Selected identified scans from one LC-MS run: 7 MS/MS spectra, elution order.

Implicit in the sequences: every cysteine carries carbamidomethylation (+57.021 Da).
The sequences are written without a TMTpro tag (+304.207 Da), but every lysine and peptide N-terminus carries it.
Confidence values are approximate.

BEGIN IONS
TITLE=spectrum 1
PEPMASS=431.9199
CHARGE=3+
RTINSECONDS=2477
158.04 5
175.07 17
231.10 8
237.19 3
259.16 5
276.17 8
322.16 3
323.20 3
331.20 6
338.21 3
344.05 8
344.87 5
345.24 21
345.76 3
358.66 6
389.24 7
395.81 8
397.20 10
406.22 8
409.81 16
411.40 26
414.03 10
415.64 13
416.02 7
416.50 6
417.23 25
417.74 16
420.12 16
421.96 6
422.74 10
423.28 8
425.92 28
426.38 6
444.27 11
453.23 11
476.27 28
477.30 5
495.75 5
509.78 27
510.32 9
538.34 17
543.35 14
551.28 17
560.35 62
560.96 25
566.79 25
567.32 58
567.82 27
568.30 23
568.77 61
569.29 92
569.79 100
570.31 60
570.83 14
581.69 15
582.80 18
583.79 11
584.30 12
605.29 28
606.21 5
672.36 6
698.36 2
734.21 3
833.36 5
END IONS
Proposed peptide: RVEESLTR
ID confidence: confident
Mods: only the fixed ones | Intensity explained: 32% | Bond coverage: 7 of 7 | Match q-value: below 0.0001 | Order not fixed by the main ion series: none
Explained peaks: {"560.35": "b_2 or b_7 2+", "476.27": "y_4", "425.92": "parent-H2O 3+", "605.29": "y_5", "509.78": "b_6 2+", "417.23": "y_7 2+", "345.24": "b_3 2+", "551.28": "b_7-H2O 2+", "175.07": "y_1", "409.81": "b_4 2+", "543.35": "b_2-NH3", "453.23": "b_5 2+", "444.27": "b_5-H2O 2+", "276.17": "y_2", "231.10": "b_1 2+", "389.24": "y_3", "672.36": "b_3-NH3", "833.36": "y_7", "158.04": "y_1-NH3", "477.30": "y_4 isotope", "259.16": "y_2-NH3", "606.21": "y_5 isotope", "734.21": "y_6"}

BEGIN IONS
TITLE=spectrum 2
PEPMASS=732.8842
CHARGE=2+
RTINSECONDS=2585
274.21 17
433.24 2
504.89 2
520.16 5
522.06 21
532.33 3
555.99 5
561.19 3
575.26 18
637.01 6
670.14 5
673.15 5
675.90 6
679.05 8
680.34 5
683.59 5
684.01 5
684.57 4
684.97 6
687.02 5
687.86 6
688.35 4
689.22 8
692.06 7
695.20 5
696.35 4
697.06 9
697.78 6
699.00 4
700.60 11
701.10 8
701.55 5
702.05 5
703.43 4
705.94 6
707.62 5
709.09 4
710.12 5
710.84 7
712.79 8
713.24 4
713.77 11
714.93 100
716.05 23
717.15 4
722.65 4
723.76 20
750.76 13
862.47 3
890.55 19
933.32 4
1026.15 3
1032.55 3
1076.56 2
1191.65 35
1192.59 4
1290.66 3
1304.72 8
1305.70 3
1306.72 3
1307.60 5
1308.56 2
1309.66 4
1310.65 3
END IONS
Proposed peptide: GAVATADGEDVR
ID confidence: confident
Mods: only the fixed ones | Intensity explained: 24% | Bond coverage: 6 of 11 | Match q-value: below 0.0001 | Protein match: Malonyl CoA-acyl carrier protein transacylase (KY5_7336, A0A291QLK1) | Organism: Streptomyces formicae | Order not fixed by the main ion series: G1-A2, A4-D7, G8-E9
Explained peaks: {"1191.65": "b_10", "723.76": "parent-H2O 2+", "890.55": "b_7", "575.26": "y_5", "274.21": "y_2", "1192.59": "b_10 isotope", "933.32": "y_9", "532.33": "b_3", "1032.55": "y_10", "1290.66": "b_11", "433.24": "b_2", "1076.56": "b_9"}

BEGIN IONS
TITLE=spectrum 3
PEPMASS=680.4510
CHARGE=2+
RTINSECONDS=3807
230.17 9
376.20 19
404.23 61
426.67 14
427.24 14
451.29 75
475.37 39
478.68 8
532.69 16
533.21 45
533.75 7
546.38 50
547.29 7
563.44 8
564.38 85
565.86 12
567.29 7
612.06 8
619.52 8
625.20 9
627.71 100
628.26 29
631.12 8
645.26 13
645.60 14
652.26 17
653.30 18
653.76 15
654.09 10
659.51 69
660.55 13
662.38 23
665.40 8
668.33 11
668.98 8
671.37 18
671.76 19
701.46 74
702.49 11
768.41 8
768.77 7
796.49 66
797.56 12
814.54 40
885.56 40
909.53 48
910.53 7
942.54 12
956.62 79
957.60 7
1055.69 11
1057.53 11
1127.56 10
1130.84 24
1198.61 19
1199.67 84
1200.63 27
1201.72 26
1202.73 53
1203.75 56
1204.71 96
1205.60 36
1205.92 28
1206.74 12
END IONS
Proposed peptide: VAALHLK
ID confidence: confident
Mods: only the fixed ones | Intensity explained: 45% | Bond coverage: 6 of 6 | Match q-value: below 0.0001 | Protein match: Xylose isomerase domain protein TIM barrel (KY5_0819, A0A291Q2X0) | Organism: Streptomyces formicae | Order not fixed by the main ion series: none
Explained peaks: {"564.38": "y_2", "956.62": "y_6", "451.29": "y_1", "701.46": "y_3", "659.51": "b_4", "796.49": "b_5", "404.23": "b_1", "546.38": "b_3", "909.53": "b_6", "814.54": "y_4", "885.56": "y_5", "475.37": "b_2", "671.76": "parent-H2O 2+", "376.20": "a_1", "660.55": "b_4 isotope", "702.49": "y_3 isotope", "768.41": "a_5", "957.60": "y_6 isotope", "910.53": "b_6 isotope"}

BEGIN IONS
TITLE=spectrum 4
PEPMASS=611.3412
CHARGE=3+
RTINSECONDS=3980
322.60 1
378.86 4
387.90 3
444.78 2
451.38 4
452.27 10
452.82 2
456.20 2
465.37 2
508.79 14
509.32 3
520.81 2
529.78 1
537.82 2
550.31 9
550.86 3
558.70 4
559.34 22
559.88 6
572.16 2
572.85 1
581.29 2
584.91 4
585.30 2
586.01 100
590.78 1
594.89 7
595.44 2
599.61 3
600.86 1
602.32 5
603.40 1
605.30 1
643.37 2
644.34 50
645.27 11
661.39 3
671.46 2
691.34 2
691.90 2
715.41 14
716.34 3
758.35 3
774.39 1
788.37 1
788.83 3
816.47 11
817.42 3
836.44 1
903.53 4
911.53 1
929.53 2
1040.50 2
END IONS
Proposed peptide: APTSIELTAPAEATR
ID confidence: probable
Mods: only the fixed ones | Intensity explained: 75% | Bond coverage: 5 of 14 | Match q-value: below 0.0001 | Protein match: Ig-like domain repeat protein (KY5_5117, A0A291QFC0) | Organism: Streptomyces formicae | Order not fixed by the main ion series: A1-S4, I5-E6, P10-R15
Explained peaks: {"586.01": "b_9-H2O 2+", "644.34": "y_6", "559.34": "b_8 2+", "508.79": "b_7 2+", "715.41": "y_7", "816.47": "y_8", "645.27": "y_6 isotope", "452.27": "b_6 2+", "550.31": "b_8-H2O 2+", "594.89": "b_9 2+", "903.53": "b_6", "716.34": "y_7 isotope", "817.42": "y_8 isotope", "661.39": "b_4", "929.53": "y_9"}

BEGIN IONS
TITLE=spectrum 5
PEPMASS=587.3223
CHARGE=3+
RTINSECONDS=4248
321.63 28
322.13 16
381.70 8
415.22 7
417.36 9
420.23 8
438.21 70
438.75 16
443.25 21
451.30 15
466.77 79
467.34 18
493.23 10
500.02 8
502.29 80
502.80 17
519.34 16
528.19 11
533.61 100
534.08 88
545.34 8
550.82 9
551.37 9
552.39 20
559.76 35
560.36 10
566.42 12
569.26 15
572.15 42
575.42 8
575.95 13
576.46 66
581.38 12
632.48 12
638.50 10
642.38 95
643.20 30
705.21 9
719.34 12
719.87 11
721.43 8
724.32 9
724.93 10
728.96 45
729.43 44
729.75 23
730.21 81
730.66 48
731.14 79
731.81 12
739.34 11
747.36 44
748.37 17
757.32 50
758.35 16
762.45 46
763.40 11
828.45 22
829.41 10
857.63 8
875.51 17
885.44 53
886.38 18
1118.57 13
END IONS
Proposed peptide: TLADGLGADPGAELR
ID confidence: confident
Mods: only the fixed ones | Intensity explained: 38% | Bond coverage: 8 of 14 | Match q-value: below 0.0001 | Protein match: Signal transduction response regulator / Tetratricopeptide repeat-containing protein (KY5_3854c, A0A291QB55) | Organism: Streptomyces formicae | Order not fixed by the main ion series: T1-L2, A3-G5, G11-A12, E13-R15
Explained peaks: {"642.38": "y_6", "502.29": "b_8 2+", "466.77": "b_7 2+", "885.44": "y_9", "757.32": "y_7", "762.45": "b_5", "559.76": "b_9 2+", "643.20": "y_6 isotope", "828.45": "y_8", "443.25": "y_9 2+", "886.38": "y_9 isotope", "875.51": "b_6", "758.35": "y_7 isotope", "519.34": "b_2", "1118.57": "b_9", "581.38": "parent-H2O 3+", "763.40": "b_5 isotope", "829.41": "y_8 isotope", "417.36": "y_3", "550.82": "b_9-H2O 2+", "500.02": "y_10 2+", "545.34": "y_5", "857.63": "b_6-H2O"}

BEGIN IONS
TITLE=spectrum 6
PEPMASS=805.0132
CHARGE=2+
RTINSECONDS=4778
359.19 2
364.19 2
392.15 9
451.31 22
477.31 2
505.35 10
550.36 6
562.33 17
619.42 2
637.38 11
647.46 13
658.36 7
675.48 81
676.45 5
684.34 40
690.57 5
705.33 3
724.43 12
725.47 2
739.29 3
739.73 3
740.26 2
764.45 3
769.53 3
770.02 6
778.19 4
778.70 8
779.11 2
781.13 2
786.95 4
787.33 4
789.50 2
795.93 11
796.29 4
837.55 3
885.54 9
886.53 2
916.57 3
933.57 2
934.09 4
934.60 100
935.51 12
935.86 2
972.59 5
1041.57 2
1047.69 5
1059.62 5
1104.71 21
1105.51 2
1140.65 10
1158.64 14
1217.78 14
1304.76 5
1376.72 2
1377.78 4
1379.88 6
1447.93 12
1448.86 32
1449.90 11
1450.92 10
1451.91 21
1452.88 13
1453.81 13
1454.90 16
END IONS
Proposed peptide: SLGLPLSSVK
ID confidence: confident
Mods: only the fixed ones | Intensity explained: 62% | Bond coverage: 9 of 9 | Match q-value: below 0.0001 | Protein match: Cell envelope-associated transcriptional attenuator LytR-CpsA-Psr (KY5_3209, A0A291Q9Q4) | Organism: Streptomyces formicae | Order not fixed by the main ion series: none
Explained peaks: {"934.60": "y_6", "675.48": "b_4", "451.31": "y_1", "1104.71": "y_8", "562.33": "b_3", "1158.64": "b_9", "1217.78": "y_9", "647.46": "a_4", "724.43": "y_4", "935.51": "y_6 isotope", "637.38": "y_3", "795.93": "parent-H2O 2+", "505.35": "b_2", "1140.65": "b_9-H2O", "885.54": "b_6", "392.15": "b_1", "658.36": "b_4-NH3", "550.36": "y_2", "1047.69": "y_7", "972.59": "b_7", "1059.62": "b_8", "676.45": "b_4 isotope", "837.55": "y_5", "916.57": "y_6-H2O", "364.19": "a_1", "619.42": "y_3-H2O", "886.53": "b_6 isotope", "477.31": "a_2", "725.47": "y_4 isotope", "1041.57": "b_8-H2O"}

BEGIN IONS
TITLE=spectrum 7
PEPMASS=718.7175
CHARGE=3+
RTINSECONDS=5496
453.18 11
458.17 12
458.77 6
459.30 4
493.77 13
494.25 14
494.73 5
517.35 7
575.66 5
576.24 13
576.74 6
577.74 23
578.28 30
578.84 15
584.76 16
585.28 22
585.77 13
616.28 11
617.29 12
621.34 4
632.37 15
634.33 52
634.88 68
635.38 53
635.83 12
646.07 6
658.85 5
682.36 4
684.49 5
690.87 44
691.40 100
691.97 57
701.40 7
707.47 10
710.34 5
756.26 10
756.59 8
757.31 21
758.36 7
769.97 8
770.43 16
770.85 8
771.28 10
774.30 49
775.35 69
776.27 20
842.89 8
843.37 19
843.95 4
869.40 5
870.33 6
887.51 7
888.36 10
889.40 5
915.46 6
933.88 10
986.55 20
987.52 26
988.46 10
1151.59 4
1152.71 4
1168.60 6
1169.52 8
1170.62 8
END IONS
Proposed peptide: LVDPADAPALLGTYYDR
ID confidence: probable
Mods: only the fixed ones | Intensity explained: 36% | Bond coverage: 9 of 16 | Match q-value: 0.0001 | Protein match: Enhanced intracellular survival protein (KY5_3702, A0A291QA97) | Organism: Streptomyces formicae | Order not fixed by the main ion series: L1-V2, P4-D6, P8-A9, G12-T13, Y15-R17
Explained peaks: {"691.40": "b_11 2+", "634.33": "b_10 2+", "774.30": "y_6", "578.28": "b_9 2+", "585.28": "y_10 2+", "757.31": "y_6-NH3", "986.55": "b_7", "770.43": "b_13 2+", "632.37": "b_3", "616.28": "y_4", "453.18": "y_3", "756.26": "y_6-H2O", "517.35": "b_2", "758.36": "y_6-NH3 isotope", "915.46": "b_6", "1168.60": "y_10", "870.33": "y_7-NH3", "1151.59": "y_10-NH3"}

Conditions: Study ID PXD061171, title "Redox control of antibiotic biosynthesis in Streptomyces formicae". In terms of species, the sample is from Streptomyces formicae. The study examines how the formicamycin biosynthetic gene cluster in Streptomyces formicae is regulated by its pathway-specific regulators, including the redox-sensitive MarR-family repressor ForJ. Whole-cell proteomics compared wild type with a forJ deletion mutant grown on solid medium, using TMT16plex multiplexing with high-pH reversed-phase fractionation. Recorded for this sample: material: whole-cell biomass; medium: SFM agar; time: 5 days growth. Proteins were proteolysed with trypsin. Run on Orbitrap Eclipse, fragmented with CID. MS2 resolution: low (0.5 m/z tolerance).